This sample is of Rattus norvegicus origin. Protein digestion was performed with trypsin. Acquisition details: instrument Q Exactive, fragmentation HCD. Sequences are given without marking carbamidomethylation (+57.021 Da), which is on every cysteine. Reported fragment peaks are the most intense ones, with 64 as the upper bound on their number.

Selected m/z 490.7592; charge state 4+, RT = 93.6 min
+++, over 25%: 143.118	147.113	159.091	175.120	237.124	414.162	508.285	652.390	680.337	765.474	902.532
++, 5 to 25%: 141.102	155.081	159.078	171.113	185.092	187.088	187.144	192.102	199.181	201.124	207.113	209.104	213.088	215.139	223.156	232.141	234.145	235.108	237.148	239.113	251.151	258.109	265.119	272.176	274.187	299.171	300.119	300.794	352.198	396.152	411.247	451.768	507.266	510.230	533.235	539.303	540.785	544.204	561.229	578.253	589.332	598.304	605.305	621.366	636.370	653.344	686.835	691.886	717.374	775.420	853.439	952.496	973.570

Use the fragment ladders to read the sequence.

The precursor m/z of 490.7592 at charge 4+ translates to a neutral mass of 1959.008 Da.

For the y series, read from the C-terminus and start from water plus a proton (19.018):
y1 175.120: +156.102 = R
y2 274.187: +99.067 = V
y3 411.247: +137.060 = H
y4 539.303: +128.056 = Q
y5 652.390: +113.087 = L/I
y6 765.474: +113.084 = L/I
y7 902.532: +137.058 = H
y8 973.570: +71.038 = A
How far from the last y ion to MH+? 986.44 = residues not identified by this step

b ladder from the N-terminus, baseline proton = 1.007:
b2 213.088: +212.081 = a gap that could be D + P
b3 300.119: +87.031 = S
b4 414.162: +114.043 = N
b5 561.229: +147.067 = F

From b 561.229, y 973.570 and the neutral mass: 426.22 = residues not identified by this step

Result: [gap 212.081]SNF[gap 426.22]AHLLQHVR, incomplete where a mass is shown. L is written for L/I.

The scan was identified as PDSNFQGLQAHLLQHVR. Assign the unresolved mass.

PD accounts for the 212.081 gap (calc. 212.080).
QGLQ accounts for the 426.22 gap (calc. 426.223).
Total: 1959.007 Da calculated, 1959.008 Da from the precursor.

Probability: 99%
Labelled peaks: 175.120 = y1, 274.187 = y2, 411.247 = y3, 539.303 = y4, 652.390 = y5, 765.474 = y6, 902.532 = y7, 451.768 = y7(2+), 973.570 = y8, 636.370 = y11(2+), 213.088 = b2, 300.119 = b3, 414.162 = b4, 561.229 = b5, 691.886 = y12-NH3(2+), 396.152 = b4-H2O, 544.204 = b5-NH3, 185.092 = a2, 533.235 = a5, 299.171 = internal QGL